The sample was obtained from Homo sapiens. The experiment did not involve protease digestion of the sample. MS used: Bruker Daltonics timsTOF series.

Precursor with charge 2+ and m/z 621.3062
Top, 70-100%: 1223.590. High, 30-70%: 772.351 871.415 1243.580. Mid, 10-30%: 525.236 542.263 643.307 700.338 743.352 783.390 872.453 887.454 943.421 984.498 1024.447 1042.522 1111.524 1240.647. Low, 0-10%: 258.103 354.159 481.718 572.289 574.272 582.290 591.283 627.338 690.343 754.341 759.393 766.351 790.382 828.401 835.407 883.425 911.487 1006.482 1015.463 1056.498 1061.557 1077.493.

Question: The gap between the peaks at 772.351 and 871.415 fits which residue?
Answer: Observed difference: 99.064. Matching residue: valine (V). Residue mass: 99.068.

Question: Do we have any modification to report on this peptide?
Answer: No modifications to list.

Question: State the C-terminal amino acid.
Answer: Tyrosine, symbol Y.

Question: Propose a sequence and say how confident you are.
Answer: {"QEIVETTKMY": 0.99}

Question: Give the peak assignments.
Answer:
| m/z | ion |
|---|---|
| 258.10 | b2 |
| 354.16 | b3-17 |
| 525.24 | y4-17 |
| 542.26 | y4 |
| 643.31 | y5 |
| 700.34 | b6 |
| 754.34 | y6-18 |
| 772.35 | y6 |
| 783.39 | b7-18 |
| 871.42 | y7 |
| 911.49 | b8-18 |
| 984.50 | y8 |
| 1042.52 | b9-18 |
Apparently also in the isolation window: GEIDQQYSRF/2 at m/z 621.79, with y6 828.40, y7 943.42, y8 1056.50, b9 1077.49